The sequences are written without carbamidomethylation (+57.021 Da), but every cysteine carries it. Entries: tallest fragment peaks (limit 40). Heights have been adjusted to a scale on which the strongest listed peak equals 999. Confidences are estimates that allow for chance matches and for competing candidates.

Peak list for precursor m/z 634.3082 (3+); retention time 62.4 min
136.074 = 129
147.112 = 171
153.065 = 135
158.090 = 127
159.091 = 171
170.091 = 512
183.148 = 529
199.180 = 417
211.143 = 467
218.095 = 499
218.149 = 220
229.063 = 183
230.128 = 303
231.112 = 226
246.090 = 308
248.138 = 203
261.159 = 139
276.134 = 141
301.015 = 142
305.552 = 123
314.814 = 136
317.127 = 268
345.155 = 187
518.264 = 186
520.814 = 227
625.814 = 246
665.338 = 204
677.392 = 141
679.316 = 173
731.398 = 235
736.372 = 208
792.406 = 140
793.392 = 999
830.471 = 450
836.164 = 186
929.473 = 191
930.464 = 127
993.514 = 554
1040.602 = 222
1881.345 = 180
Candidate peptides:
  NMAANGGGSIVHIGSMWAK (0.90)
PTMs: none; Molecular formula: C81H129N25O24S2; Calculated mass: 1899.9084 Da; Mass error: -2.9 ppm; Bond coverage: 6 of 18; From protein: Putative 3-oxoacyl-(Acyl-carrier-protein) reductase (NITMOv2_4239, A0A0K2GI21); Position in protein: 126-144; Organism: Nitrospira moscoviensis
Fragment assignments: 147.112 is y1, 159.091 is immonium W, 218.095 is a2, 218.149 is y2, 229.063 is b2-NH3, 246.090 is b2, 317.127 is b3, 679.316 is y6, 792.406 is y7
Another precursor seems to contribute: QFSIGAFGTAGGR, 2+, precursor 634.82. Ions: 276.134 is b2, 518.264 is y6, 665.338 is y7, 736.372 is y8, 793.392 is y9, 993.514 is y11

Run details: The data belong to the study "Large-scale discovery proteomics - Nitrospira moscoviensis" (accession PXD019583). The biological material was derived from Nitrospira moscoviensis. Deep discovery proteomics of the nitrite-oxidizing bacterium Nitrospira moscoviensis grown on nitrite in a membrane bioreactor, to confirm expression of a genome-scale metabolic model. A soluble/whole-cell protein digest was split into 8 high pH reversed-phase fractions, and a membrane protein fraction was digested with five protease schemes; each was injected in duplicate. Protein digestion was performed with trypsin. Spectra were acquired on Q Exactive.